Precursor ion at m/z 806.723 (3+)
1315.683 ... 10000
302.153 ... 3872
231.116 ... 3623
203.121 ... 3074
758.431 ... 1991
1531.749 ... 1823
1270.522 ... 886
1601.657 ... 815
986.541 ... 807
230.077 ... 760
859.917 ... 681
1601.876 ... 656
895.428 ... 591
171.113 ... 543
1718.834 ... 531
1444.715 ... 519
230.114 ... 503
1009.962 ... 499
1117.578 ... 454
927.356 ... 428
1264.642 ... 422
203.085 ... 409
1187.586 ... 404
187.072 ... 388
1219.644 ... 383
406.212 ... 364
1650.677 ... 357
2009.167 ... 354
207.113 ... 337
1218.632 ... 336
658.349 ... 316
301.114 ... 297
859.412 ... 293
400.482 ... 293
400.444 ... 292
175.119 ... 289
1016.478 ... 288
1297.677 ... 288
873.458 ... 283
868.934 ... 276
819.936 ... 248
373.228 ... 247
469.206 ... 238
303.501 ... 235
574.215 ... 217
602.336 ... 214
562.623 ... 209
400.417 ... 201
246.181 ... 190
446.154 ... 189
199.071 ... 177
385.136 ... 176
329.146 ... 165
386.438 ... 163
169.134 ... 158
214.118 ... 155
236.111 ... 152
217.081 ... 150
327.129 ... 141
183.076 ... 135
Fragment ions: y2 (246.181) | y3 (406.212) | y5 (602.336) | y6 (758.431) | y7 (873.458) | y8 (986.541) | y9 (1117.578) | y10 (1218.632) | y11 (1315.683) | y11(2+) (658.349) | y12 (1444.715) | y13 (1531.749) | y15(2+) (859.412) | b2 (231.116) | b3 (302.153) | y11-18 (1297.677) | a2 (203.121) | int AV (171.113) | int DA (187.072) | int ES-18 (199.071) | int MA (203.085) | int VN (214.118) | int ES (217.081) | int ND (230.077) | int NDA (301.114) | int VND (329.146) | y10+i (1219.644)
Candidate: VMAVNDAGESEPTMIDRPVC[+57.0215]VK - 99%
Calculated mass: 2417.1389 Da | Intensity explained: 73% | Cleavages seen: 14 of 21 | Observed mass: 2417.147 Da | Residues the ladder does not order: V1-M2, V4-A7, G8-E9, P18-V19, V21-K22

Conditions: Sampled organism(s): Schistosoma mansoni. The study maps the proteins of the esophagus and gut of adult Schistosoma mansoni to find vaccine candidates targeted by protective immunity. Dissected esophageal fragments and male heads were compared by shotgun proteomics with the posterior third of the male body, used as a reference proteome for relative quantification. Sample details: material: esophageal fragment; time: adult, 45 days after mouse infection. Protein cleavage by trypsin.